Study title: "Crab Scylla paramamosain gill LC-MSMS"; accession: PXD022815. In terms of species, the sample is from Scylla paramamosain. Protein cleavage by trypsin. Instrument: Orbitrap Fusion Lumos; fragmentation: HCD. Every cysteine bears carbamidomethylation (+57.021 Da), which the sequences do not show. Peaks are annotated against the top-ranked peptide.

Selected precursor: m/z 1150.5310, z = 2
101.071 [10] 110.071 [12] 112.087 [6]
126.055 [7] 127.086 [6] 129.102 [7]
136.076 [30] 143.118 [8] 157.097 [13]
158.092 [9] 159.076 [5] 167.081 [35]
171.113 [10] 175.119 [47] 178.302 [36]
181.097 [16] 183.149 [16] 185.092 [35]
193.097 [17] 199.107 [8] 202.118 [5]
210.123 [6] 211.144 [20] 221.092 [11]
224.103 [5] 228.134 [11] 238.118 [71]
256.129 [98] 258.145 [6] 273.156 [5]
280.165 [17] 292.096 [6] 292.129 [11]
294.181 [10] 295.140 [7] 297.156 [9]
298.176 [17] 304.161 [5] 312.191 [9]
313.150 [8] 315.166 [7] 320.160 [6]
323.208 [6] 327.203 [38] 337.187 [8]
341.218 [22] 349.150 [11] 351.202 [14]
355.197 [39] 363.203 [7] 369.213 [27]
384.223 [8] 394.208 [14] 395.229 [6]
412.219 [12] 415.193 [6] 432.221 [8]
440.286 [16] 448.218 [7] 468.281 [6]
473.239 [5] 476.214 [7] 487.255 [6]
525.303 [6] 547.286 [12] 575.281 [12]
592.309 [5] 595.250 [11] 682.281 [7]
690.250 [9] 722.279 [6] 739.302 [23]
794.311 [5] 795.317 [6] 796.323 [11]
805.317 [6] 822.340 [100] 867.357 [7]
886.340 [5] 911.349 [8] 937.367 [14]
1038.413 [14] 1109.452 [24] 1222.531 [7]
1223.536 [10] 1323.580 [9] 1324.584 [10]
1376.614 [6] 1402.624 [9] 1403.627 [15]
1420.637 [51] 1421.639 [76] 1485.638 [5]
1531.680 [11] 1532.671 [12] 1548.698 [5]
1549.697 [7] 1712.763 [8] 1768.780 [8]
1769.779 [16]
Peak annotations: 175.12 is y1; 304.16 is y2; 432.22 is y3; 595.25 is y4; 682.28 is y5; 739.30 is y6; 886.34 is y7; 211.14 is b2; 298.18 is b3; 369.21 is b4; 468.28 is b5; 525.30 is b6; 158.09 is y1-NH3; 415.19 is y3-NH3; 722.28 is y6-NH3; 822.34 is y7-CH4SO; 937.37 is y8-CH4SO; 1038.41 is y9-CH4SO; 1109.45 is y10-CH4SO; 1222.53 is y11-CH4SO; 1323.58 is y12-CH4SO; 1420.64 is y13-CH4SO; 1548.70 is y14-CH4SO; 1768.78 is y16-CH4SO; 280.17 is b3-H2O; 351.20 is b4-H2O; 183.15 is a2; 341.22 is a4; 440.29 is a5; 101.07 is immonium Q; 112.09 is immonium R-NH3; 136.08 is immonium Y; 1223.54 is y11-CH4SO isotope; 1324.58 is y12-CH4SO isotope; 1421.64 is y13-CH4SO isotope; 1549.70 is y14-CH4SO isotope; 1769.78 is y16-CH4SO isotope
Proposed sequence: IPSAVGYQPTLATDM(ox)GSM(diox)QER
Reliability: 90%
Close rivals: -
Elemental formula: C95H154N26O36S2
Calculated monoisotopic mass: 2299.0460 Da
Precursor error: +0.6 ppm
Intensity explained: 45%
Order not shown by the fragments: I1-P2, Y7-D14